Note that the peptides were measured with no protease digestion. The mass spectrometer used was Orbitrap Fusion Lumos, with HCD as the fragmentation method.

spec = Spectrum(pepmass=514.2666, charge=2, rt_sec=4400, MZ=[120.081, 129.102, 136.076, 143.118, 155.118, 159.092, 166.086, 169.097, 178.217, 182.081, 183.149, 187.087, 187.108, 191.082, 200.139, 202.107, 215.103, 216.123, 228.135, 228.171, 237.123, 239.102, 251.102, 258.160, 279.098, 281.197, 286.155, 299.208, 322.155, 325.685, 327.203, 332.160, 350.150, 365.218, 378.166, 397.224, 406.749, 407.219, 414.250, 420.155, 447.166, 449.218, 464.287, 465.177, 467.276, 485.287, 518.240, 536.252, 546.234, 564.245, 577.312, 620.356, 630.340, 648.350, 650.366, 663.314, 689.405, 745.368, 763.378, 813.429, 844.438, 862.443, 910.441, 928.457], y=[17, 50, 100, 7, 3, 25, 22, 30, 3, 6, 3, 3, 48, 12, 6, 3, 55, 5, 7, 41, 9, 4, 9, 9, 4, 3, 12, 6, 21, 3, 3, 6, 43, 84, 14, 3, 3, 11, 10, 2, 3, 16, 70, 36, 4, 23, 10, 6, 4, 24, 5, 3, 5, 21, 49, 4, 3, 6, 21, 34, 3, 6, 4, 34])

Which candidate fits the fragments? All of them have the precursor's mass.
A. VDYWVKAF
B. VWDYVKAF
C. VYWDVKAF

Selected: A, VDYWVKAF. In terms of matched b and y ions, the counts are 14 for A, 9 for B and 9 for C.

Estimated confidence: confident, 99%
Peaks accounted for:
ion	m/z
imm F	120.081
imm Y	136.076
imm W	159.092
y1	166.086
a2	187.108
KA internal	200.139
b2	215.103
VK internal	228.171
y2	237.123
DY-CO internal	251.102
WV-CO internal	258.160
DY internal	279.098
WV internal	286.155
VKA internal	299.208
YW-CO internal	322.155
y5²⁺	325.685
YW internal	350.150
y3	365.218
b3	378.166
y6²⁺	407.219
WVK internal	414.250
YWV internal	449.218
y4	464.287
DYW internal	465.177
WVKA internal	485.287
a4	536.252
b4-H2O	546.234
b4	564.245
YWVK internal	577.312
y5	650.366
b5	663.314
y6	813.429
b7-H2O	844.438
b7	862.443
y7-H2O	910.441
y7	928.457